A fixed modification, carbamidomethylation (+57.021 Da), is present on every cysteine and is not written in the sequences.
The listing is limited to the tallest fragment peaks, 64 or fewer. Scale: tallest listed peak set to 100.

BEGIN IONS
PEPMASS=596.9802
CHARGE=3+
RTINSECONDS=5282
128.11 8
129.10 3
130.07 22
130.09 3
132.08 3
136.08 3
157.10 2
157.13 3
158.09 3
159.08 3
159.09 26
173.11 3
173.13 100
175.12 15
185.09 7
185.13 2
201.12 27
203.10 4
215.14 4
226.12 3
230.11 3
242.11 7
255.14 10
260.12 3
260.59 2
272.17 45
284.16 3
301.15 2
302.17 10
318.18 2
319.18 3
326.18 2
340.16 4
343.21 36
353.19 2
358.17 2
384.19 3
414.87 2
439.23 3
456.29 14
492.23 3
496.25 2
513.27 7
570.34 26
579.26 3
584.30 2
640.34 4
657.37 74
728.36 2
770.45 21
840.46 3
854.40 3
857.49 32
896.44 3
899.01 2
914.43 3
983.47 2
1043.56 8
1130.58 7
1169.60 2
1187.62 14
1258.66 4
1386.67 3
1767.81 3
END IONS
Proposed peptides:
1. SITTGAAGSWSLSNLAPR [99%]
PTMs: none | Chemical formula: C77H125N23O26 | Intensity explained: 84% | Protein's organism: Bacillus subtilis | Neutral mass: 1787.919 Da
Matched peaks: 173.13 [a2]; 657.37 [y6]; 272.17 [y2]; 343.21 [y3]; 857.49 [y8]; 201.12 [b2]; 159.09 [imm. W]; 570.34 [y5]; 770.45 [y7]; 175.12 [y1]; 456.29 [y4]; 1187.62 [y11]; 302.17 [b3]; 255.14 [y2-NH3]; 1043.56 [y9]; 185.09 [internal TT-H2O]; 242.11 [internal TTG-H2O]; 513.27 [b6-H2O]; 1258.66 [y12]; 640.34 [y6-NH3]; 203.10 [internal TT]; 215.14 [internal IT]; 159.08 [internal TG]; 230.11 [internal TGA]; 914.43 [b10-H2O]; 157.13 [internal LA-CO]; 158.09 [y1-NH3]; 840.46 [y8-NH3]; 284.16 [b3-H2O]; 260.12 [internal TTG]; 584.30 [b7-H2O]; 1169.60 [y11-H2O]; 301.15 [internal TGAA]; 326.18 [y3-NH3]; 185.13 [internal LA]; 728.36 [b9-H2O]

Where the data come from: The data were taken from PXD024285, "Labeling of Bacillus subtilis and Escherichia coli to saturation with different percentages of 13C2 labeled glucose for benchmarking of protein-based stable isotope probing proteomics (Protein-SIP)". The study's record names Escherichia coli and Bacillus subtilis subsp. subtilis 6051-HGW. Cleaved with trypsin. For these measurements the instrument was Q Exactive Plus and fragmentation was done by HCD.